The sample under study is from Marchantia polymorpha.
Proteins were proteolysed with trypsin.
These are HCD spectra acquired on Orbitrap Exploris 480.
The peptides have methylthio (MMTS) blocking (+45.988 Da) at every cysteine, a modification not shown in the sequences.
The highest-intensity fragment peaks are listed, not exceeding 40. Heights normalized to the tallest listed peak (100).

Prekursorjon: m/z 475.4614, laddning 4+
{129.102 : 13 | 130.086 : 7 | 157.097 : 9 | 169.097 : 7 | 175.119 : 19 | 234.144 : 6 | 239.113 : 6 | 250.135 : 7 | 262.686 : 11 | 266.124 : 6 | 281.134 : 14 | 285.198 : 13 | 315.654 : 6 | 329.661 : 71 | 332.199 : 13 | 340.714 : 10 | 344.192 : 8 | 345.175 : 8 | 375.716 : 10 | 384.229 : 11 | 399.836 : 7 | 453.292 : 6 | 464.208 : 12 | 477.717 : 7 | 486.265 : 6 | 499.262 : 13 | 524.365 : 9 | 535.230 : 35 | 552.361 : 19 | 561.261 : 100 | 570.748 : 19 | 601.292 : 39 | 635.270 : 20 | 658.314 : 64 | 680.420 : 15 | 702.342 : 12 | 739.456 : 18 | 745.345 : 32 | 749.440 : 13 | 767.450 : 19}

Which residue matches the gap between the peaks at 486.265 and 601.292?
The residue mass of aspartate (D) is 115.027, which matches the gap of 115.027.

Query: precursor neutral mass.
Mass (neutral) 1897.816 Da, computed as (m/z − 1.00728) × 4.

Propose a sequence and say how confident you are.
RVTEDTHDDAEMHQSK (almost certain, 99%)

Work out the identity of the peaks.
m/z 601.292: b5
m/z 535.230: b9(2+)
m/z 635.270: b11(2+)
m/z 570.748: b10(2+)
m/z 499.262: y4
m/z 129.102: y1-H2O
m/z 702.342: b6
m/z 344.192: y3-H2O
m/z 345.175: y3-NH3
m/z 250.135: y4(2+)
m/z 399.836: y10(3+)
m/z 477.717: b8(2+)
m/z 130.086: y1-NH3
m/z 234.144: y2
m/z 315.654: y5(2+)
m/z 486.265: b4
Probably mixed in: KRPAVQSPPSSDR [z=3] - y1 175.119, b4 453.292, y4 464.208, b5 552.361, y5 561.261, y6 658.314, b6 680.420, y7 745.345, b7 767.450